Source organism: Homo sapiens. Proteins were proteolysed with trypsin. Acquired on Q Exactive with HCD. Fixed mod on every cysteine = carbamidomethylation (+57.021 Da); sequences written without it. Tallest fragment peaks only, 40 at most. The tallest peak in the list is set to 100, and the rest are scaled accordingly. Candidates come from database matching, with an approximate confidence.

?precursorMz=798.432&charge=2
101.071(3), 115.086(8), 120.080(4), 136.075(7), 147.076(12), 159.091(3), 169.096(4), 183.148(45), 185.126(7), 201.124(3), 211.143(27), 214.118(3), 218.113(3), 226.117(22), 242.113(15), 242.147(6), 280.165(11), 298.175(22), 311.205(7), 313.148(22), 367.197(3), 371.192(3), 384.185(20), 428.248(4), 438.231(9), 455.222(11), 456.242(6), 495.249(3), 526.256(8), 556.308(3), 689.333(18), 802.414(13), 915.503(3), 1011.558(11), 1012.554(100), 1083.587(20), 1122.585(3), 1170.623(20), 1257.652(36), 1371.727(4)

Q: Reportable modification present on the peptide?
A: Yes. On the peptide: a heavy SILAC label on R16.

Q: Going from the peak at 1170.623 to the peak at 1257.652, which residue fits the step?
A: Measured gap 87.029 versus residue mass 87.032: a match to serine (S).

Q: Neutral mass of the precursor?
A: 1594.849 Da. Working: subtract the proton mass 1.00728 from the m/z, then multiply by 2.

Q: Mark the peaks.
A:
- y1 +R(+10), 185.126
- y2 +G, 242.147
- y6, 689.333
- y7 +L, 802.414
- y8 +I, 915.503
- y9 +P, 1012.554
- y10 +A, 1083.587
- y11 +S, 1170.623
- y12 +S, 1257.652
- b3 +GAP, 226.117
- b6-H2O, 495.249
- a2, 101.071
- int. AP, 169.096
- int. PL-CO, 183.148
- int. LS, 201.124
- int. PL, 211.143
- int. PLS-H2O, 280.165
- int. PLS, 298.175
- int. PLSSA, 456.242
- imm F, 120.080
- imm W, 159.091

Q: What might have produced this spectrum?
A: {"GAPLSSAPILGGWFGR(+10)": 0.99}

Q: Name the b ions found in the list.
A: b3.

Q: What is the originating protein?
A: NAD-dependent protein deacetylase sirtuin-7 (SIRT7, Q9NRC8), residues 373 to 388.

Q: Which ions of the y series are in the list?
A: y1, y2, y6, y7, y8, y9, y10, y11 and y12.

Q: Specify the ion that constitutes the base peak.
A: You are looking at y9 at m/z 1012.554, which corresponds to the last 9 residues (PILGGWFGR), charge 1+.